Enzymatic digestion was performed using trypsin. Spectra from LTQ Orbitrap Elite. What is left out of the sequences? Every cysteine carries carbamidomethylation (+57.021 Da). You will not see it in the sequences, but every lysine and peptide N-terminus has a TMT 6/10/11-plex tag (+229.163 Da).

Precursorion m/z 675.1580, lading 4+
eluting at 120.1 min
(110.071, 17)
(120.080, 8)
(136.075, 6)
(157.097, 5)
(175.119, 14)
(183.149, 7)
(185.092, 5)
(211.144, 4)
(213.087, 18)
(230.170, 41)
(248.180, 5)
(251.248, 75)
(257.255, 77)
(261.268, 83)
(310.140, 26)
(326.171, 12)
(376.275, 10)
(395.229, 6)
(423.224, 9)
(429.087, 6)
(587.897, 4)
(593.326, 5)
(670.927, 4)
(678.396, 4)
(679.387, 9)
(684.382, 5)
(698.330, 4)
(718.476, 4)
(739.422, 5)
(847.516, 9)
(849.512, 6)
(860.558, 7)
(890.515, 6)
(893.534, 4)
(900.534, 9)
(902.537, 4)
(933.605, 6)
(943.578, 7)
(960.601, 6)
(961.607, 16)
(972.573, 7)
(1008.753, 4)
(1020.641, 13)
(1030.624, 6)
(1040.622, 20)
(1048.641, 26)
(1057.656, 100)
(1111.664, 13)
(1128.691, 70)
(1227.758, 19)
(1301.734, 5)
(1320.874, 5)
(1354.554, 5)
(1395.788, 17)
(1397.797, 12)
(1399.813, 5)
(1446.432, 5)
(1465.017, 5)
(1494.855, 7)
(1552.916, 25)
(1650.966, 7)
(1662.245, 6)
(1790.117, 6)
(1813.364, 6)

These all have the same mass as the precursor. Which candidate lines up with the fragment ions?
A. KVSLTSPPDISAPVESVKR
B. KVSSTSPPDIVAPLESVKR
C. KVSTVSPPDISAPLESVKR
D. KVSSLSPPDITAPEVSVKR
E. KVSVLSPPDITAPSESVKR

The answer is B. Matched b and y ions per candidate: 3 for A, 13 for B, 6 for C, 3 for D and 3 for E.

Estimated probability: 0.99
Assigned peaks: y7 1057.656; y8 1128.691; tag ion 230.170; int PPD 310.140; b6 1048.641; y12 1552.916; y7-17 1040.622; y9 1227.758; b5 961.607; y1 175.119; y8-17 1111.664; a6 1020.641; int PDI 326.171; int PPDI 423.224; y5 847.516; b9^2+ 679.387; y6-17 943.578; b4 860.558; a5 933.605; b6-18 1030.624; y6 960.601; int PPDIVA 593.326; y4 718.476; y10^2+ 670.927